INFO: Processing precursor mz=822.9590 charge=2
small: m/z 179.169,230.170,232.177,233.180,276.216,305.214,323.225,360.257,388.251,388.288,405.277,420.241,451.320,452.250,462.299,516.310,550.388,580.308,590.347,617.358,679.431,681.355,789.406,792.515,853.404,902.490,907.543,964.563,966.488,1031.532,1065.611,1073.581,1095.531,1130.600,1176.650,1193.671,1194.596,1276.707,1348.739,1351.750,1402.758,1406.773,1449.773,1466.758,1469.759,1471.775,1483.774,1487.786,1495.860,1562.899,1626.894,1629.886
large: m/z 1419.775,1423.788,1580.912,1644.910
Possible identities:
1. (+304.21)-M(+15.99)QTGDIEVK(+304.21) | 99%
Modified residues: a TMTpro tag on the N-terminus, oxidation on M1 and a TMTpro tag on K9
Calculated mass: 1643.9050 Da
Matched intensity: 40%
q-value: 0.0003
Protein: Aspartate--tRNA ligase, mitochondrial (DARS2, A0A9F2NVS8)
Species: Python bivittatus
Residues the ladder does not order: none
Fragment annotation:
- p, 1644.91
- y1, 451.32
- b5-CH4SO, 789.41
- y4, 792.52
- b7-CH4SO, 1031.53
- y2, 550.39
- b5, 853.40
- b8-CH4SO, 1130.60
- y6, 964.56
- y3, 679.43
- cleaved tag, 305.21
- y4-NH3++, 388.25
- b6-CH4SO, 902.49
- b7, 1095.53
- y7, 1065.61
- b1, 452.25
- b8, 1194.60
- b2-CH4SO, 516.31
- b6, 966.49
- b3-CH4SO, 617.36
- y8, 1193.67
- b3, 681.36
- b2, 580.31
- y5, 907.54
- y8-NH3, 1176.65

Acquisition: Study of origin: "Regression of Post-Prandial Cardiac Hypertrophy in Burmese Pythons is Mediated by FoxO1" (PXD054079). Derived from Python bivittatus. The enzyme used for digestion was trypsin. Spectra from Q Exactive HF-X. The peak lists were processed by MaxQuant, which moves fragments of known charge to their 1+ m/z.